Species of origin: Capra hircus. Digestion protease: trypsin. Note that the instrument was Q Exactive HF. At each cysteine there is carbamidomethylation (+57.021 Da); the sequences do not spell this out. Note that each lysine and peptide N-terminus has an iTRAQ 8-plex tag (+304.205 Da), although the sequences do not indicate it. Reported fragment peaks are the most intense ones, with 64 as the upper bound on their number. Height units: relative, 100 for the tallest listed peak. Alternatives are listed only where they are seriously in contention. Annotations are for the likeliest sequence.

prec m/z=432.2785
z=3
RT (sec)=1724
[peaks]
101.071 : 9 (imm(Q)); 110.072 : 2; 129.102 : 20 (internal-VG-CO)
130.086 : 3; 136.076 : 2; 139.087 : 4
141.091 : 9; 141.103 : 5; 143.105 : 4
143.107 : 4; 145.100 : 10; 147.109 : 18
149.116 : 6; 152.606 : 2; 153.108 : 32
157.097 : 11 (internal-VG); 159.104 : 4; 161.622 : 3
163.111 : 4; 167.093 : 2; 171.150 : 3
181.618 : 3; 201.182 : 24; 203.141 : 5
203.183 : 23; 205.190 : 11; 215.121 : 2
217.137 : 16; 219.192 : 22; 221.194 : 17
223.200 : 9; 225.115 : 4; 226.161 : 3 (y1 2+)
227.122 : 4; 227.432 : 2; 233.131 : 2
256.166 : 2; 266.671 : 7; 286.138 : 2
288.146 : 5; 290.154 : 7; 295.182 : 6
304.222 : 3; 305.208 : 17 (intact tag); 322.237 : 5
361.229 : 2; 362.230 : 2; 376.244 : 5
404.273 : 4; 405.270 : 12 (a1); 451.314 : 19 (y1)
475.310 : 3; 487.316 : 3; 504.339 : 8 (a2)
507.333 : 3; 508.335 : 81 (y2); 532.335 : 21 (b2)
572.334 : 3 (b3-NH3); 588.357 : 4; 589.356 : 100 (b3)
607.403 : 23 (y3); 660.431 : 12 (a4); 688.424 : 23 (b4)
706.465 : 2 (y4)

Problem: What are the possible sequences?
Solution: QVGVVGK
Confidence: 95%
Alternative assignments: nothing close

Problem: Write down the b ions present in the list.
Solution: b2, b3 and b4.

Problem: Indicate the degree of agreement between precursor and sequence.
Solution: Compared with the calculated m/z (432.2816), the error amounts to -7.2 ppm.

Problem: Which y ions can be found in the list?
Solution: y1, y2, y3 and y4.

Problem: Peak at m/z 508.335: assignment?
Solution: m/z 508.335: y2, the last 2 residues (GK), charge 1+.